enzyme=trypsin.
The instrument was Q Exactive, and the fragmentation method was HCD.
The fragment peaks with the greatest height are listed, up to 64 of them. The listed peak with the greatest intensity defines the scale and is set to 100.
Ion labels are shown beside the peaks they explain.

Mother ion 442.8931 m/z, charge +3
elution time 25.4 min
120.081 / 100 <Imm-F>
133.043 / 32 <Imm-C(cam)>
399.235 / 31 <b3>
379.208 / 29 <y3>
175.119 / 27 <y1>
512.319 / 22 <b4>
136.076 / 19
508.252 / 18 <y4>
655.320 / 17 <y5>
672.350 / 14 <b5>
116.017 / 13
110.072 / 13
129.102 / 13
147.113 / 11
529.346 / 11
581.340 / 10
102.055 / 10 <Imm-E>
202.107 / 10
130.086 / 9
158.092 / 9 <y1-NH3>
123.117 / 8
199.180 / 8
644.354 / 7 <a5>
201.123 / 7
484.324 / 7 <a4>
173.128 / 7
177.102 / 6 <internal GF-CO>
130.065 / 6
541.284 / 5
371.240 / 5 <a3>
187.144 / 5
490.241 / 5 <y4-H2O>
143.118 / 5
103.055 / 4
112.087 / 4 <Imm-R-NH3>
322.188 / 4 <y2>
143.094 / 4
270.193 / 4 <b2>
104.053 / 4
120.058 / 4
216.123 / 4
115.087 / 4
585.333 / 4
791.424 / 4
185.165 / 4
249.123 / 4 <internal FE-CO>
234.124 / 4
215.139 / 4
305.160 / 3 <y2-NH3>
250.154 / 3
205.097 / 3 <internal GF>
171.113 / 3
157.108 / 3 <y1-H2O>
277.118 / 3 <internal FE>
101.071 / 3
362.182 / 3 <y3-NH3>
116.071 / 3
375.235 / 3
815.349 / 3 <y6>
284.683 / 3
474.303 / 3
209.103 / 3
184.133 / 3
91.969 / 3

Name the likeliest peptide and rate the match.
RIELC[Carbamidomethyl]FEGFR
Match confidence: secure, 98%
Lower-ranked matches: -

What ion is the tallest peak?
The ion observed at m/z 120.081 is Imm-F. It represents the immonium ion of phenylalanine.

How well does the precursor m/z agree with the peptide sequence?
Using the theoretical m/z of 442.8923, one obtains an error of +1.8 ppm.

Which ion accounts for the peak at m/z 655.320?
At m/z 655.320 the ion is y5, which denotes the last 5 residues (FEGFR), charge 1+.

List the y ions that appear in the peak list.
y1, y2, y3, y4, y5 and y6.